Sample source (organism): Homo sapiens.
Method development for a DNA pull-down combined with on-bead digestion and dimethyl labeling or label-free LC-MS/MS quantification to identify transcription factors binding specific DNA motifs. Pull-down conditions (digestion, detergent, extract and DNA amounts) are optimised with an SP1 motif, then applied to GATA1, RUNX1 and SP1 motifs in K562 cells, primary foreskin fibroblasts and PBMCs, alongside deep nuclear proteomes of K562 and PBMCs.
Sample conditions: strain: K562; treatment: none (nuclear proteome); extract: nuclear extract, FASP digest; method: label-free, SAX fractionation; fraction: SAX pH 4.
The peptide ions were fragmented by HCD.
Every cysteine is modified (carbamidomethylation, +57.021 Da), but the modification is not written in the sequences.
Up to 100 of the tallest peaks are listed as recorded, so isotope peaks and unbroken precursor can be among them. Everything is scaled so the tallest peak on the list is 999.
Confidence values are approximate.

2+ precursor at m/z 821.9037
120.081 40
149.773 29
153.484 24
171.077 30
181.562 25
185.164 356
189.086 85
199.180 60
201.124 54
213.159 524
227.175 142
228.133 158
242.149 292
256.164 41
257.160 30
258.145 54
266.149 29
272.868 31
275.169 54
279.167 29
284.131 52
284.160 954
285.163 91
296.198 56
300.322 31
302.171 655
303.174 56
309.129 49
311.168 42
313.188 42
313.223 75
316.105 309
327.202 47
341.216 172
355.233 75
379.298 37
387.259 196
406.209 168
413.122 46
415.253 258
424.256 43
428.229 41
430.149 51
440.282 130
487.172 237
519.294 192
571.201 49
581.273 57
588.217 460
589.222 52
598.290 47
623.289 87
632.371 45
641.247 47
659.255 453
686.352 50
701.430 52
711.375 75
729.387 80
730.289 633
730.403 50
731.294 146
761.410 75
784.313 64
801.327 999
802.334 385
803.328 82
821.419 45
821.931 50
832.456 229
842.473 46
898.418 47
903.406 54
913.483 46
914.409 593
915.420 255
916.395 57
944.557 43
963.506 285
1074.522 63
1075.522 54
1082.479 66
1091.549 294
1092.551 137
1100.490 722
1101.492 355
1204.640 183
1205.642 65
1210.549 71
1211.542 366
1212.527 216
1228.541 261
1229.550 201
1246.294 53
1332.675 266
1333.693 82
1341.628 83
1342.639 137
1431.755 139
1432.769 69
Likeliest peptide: TSLIQWLAAATGNHC [0.99]
Modifications: only the fixed ones | Bonds covered: 12 of 14 | Source protein: Midasin (MDN1, Q9NU22) | Protein's organism: Homo sapiens | Precursor neutral mass: 1641.793 Da
Ion assignments:
171.077,b2-H2O
189.086,b2
199.180,LI-CO internal
201.124,SL internal
227.175,LI internal
242.149,IQ internal
256.164,LAA internal
284.160,b3-H2O
285.163,b3-H2O+i
302.171,b3
303.174,b3+i
309.129,GNH internal
316.105,y2
327.202,LAAA internal
355.233,LIQ internal
387.259,a4
413.122,y3-NH3
415.253,b4
428.229,IQW internal
430.149,y3
487.172,y4
588.217,y5
589.222,y5+i
641.247,y6-H2O
659.255,y6
711.375,b6-H2O
729.387,b6
730.289,y7
731.294,y7+i
801.327,y8
802.334,y8+i
842.473,b7
914.409,y9
915.420,y9+i
1082.479,y10-H2O
1100.490,y10
1101.492,y10+i
1228.541,y11
1229.550,y11+i
1341.628,y12